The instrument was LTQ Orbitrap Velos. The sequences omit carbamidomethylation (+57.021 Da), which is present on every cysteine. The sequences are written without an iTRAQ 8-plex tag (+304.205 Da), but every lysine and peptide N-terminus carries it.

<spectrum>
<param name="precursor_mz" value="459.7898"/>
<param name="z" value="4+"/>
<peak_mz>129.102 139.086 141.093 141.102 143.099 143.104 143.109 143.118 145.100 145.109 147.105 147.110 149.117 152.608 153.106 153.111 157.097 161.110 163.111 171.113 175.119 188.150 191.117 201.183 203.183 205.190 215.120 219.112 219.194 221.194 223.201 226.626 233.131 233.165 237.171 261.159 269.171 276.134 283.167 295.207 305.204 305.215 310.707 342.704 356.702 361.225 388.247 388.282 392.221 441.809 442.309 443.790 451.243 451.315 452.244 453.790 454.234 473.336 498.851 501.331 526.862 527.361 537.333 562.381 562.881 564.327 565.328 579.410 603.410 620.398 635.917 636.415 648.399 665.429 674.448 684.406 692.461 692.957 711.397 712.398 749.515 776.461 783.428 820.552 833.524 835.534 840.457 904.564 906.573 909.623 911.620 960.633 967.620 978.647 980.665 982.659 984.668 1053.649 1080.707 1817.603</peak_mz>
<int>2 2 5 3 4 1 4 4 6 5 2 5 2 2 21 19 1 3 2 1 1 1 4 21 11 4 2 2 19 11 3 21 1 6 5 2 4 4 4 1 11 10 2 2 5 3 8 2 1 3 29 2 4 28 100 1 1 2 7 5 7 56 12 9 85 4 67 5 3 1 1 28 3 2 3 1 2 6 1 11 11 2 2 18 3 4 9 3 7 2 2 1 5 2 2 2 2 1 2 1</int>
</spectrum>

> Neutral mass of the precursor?
Take the m/z, subtract 1.00728, multiply what remains by 4, and you get 1835.130 Da.

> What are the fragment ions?
ion	m/z
b1	452.244
y5++	562.881
b2	565.328
y4++	527.361
y2++	442.309
y1	451.315
y6++	636.415
a2	537.333
b3	712.398
whole tag	305.215
b5	840.457
y3++	498.851
internal IF-CO	233.165
y7++	692.957
b2-CH4SO	501.331
internal GL-CO	143.118
internal FAG	276.134
internal FA-CO	191.117
internal GLK	603.410
b3-CH4SO	648.399
internal AGLK	674.448
b4	783.428
internal FA	219.112
b5-CH4SO	776.461
precursor-CH4SO++++	443.790
internal IF	261.159
a3	684.406
y2+++	295.207
internal GL	171.113

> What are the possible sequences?
M[+15.9949]IFAGLKK 99%

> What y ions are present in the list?
y1, y2, y3, y4, y5, y6 and y7.

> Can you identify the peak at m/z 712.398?
It is b3 at m/z 712.398: the first 3 residues (MIF), charge 1+.